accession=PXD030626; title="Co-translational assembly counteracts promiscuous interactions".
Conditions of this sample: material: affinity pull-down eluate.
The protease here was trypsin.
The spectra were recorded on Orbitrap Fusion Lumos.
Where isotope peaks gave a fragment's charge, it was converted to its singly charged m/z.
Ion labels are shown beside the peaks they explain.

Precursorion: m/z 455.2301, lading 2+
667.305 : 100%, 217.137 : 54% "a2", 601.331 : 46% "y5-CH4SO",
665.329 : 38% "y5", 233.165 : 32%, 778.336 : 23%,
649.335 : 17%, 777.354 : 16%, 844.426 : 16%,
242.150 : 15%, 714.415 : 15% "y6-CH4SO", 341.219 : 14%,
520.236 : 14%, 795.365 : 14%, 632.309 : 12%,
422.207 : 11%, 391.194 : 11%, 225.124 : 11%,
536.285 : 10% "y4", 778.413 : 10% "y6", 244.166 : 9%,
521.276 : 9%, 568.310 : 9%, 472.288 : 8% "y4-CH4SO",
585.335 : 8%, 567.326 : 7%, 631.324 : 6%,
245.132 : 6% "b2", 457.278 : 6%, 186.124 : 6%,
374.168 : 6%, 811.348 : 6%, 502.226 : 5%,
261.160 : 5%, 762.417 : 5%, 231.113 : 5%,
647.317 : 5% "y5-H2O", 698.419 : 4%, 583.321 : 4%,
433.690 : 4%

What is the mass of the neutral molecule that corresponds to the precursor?
908.446 Da; that is (m/z − 1.00728) times 2.

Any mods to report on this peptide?
Reportable modification: yes; oxidation on M5.

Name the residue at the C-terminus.
Arginine [R].

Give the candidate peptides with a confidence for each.
MIETM(ox)IR
Est. probability: 95%
Lower-ranked matches: none close
Another precursor seems to contribute: LQFETDR/2 at m/z 454.73, with b2 242.150, y3 391.194, y4 520.236, y5 667.305, y6 795.365